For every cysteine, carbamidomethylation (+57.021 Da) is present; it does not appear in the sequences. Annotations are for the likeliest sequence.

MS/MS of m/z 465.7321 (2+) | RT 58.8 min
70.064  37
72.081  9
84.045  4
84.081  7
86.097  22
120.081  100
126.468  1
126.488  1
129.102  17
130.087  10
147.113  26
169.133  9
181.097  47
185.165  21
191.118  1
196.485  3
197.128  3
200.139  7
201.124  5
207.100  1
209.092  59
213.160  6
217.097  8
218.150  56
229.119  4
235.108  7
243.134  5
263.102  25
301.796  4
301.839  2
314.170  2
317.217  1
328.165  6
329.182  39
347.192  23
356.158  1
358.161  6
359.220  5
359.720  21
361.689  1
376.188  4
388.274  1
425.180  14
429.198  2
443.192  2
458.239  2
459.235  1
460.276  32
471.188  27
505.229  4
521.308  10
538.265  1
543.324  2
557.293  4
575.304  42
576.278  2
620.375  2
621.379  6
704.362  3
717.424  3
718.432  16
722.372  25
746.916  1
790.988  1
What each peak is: y1+ 147.113 | y2+ 218.150 | y3+ 347.192 | y4+ 460.276 | y5+ 575.304 | y6+ 722.372 | y6++ 361.689 | b2+ 209.092 | b3+ 356.158 | b4+ 471.188 | y1-H2O+ 129.102 | y1-NH3+ 130.087 | y2-H2O+ 200.139 | y2-NH3+ 201.124 | y3-H2O+ 329.182 | y5-H2O+ 557.293 | y6-H2O+ 704.362 | a1+ 84.045 | a2+ 181.097 | a3+ 328.165 | a4+ 443.192 | internal DL 229.119 | internal FD-CO 235.108 | internal LE 243.134 | internal FD 263.102 | internal LEA 314.170 | internal DLE 358.161 | internal FDL 376.188 | internal DLEA 429.198 | internal FDLE 505.229 | P immonium 70.064 | K-NH3 immonium 84.081 | L/I immonium 86.097 | F immonium 120.081
Putative IDs:
#1 (-17.03)-QPFDLEAK - secure, 99%
Mods: cyclisation to pyroglutamate on the N-terminus | Calculated monoisotopic mass: 929.4494 Da | Share of listed intensity explained: 81% | Bonds covered: 6 of 7 | Taxon: Sordaria macrospora
Another precursor seems to contribute: LVPVGFGIK/2 at m/z 465.30, with b2+ 213.160 | y3+ 317.217 | y5+ 521.308 | y6+ 620.375 | y7+ 717.424

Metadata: organism=Sordaria macrospora. Sample details: strain: R19027 (wild type); genotype: wild type; genome: PRJNA391581; material: mycelium; time: 7 days; medium: BMM liquid medium; method: trypsin digestion, pH 8. enzyme=trypsin.